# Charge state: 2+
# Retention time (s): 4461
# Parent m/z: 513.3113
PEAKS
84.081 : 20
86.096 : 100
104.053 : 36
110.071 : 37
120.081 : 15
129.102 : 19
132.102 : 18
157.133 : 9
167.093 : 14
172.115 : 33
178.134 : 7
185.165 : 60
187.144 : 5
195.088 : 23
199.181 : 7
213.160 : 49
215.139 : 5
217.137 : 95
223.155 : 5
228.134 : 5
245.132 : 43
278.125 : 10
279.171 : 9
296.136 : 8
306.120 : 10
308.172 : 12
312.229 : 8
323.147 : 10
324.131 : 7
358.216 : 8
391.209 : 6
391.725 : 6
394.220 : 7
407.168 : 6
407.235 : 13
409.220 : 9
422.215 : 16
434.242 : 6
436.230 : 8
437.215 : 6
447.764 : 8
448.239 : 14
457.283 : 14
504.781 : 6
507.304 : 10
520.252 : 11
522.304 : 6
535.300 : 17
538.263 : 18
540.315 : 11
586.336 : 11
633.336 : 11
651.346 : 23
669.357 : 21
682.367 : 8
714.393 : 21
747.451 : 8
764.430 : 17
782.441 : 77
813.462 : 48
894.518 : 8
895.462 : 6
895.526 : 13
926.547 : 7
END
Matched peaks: imm L/I = 86.096, imm H = 110.071, imm F = 120.081, y1 = 132.102, a2 = 185.165, b2 = 213.160, y2 = 279.171, int(GHI) = 308.172, b3 = 312.229, int(QGH) = 323.147, y7^2+ = 407.235, int(VQGH) = 422.215, int(QGHI) = 436.230, b8^2+ = 447.764, y5 = 586.336, y6 = 714.393, b7 = 747.451, y7 = 813.462, b8 = 894.518, y8 = 926.547
Proposed peptide: VLVQGHIFL
Reliability: firm, 99%
Modified residues: none | Calculated monoisotopic mass: 1024.6070 Da | Mass error: +1.1 ppm | Cleavages seen: 6 of 8 | Species: Homo sapiens | Measured neutral mass: 1024.608 Da | Residues whose order the peaks leave open: G5-I7

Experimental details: Species sampled: Homo sapiens. Which protease was used? None; the peptides were measured undigested. Acquired on Orbitrap Fusion with HCD.